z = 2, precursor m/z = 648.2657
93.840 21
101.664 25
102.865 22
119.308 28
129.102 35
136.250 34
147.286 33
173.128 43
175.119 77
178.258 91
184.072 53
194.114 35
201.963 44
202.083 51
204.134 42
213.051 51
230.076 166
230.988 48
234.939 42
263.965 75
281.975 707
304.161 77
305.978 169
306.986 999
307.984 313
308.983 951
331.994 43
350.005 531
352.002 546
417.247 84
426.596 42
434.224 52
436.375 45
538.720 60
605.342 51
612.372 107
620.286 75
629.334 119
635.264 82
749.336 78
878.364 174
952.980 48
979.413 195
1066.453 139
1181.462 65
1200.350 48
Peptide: NDSTEEDATEGK, probability 0.99
PTMs: none
Formula: C49H78N14O27
Monoisotopic mass: 1294.5161 Da
Precursor error: +0.6 ppm
Explained intensity: 16%
Order not fixed by the main ion series: D7-A8, T9-E10, G11-K12
Ion assignments: 129.102 y1-H2O; 202.083 a2; 204.134 y2; 213.051 b2-NH3; 230.076 b2; 434.224 y4; 620.286 y6; 749.336 y7; 878.364 y8; 979.413 y9; 1066.453 y10; 1181.462 y11

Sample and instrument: Conditions of this sample: organism: Saccharomyces cerevisiae. The protein sample was treated with trypsin for digestion. Fragmentation mode: HCD.